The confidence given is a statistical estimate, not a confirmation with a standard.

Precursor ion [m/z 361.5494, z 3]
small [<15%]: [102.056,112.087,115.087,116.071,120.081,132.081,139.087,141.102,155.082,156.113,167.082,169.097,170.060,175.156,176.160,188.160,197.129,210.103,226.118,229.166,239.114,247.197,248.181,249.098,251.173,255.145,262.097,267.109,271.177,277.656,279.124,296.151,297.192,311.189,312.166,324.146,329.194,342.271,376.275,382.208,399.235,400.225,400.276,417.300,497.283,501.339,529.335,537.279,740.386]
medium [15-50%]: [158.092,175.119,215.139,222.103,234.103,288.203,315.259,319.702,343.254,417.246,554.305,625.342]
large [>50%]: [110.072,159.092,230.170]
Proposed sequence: [+229.1629]-LWPGAGPR (near certain)
Modifications: a TMT 6/10/11-plex tag on the N-terminus
Chemical formula: C48[13C]4H80N13[15N]O11
Calculated mass: 1081.6236 Da
Mass error: +2.6 ppm
Bonds covered: 4 of 7
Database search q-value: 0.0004
Protein's organism: Mus musculus
Observed mass: 1081.626 Da
Stretches of unproven order: P3-A5, G6-P7
Peak assignments: 112.087: immonium R-NH3, 158.092: y1-NH3, 159.092: immonium W, 175.119: y1, 226.118: int. PGA, 230.170: cleaved tag, 255.145: y2-NH3, 277.656: y6^2, 312.166: y3-NH3, 315.259: a1, 329.194: y3, 343.254: b1, 501.339: a2, 529.335: b2, 537.279: y6-NH3, 554.305: y6, 740.386: y7

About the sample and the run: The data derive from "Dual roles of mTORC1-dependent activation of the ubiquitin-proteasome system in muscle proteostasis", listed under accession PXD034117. The biological material was derived from Mus musculus. The sample: material: skeletal muscle. enzyme=trypsin. Instrument = Q Exactive HF.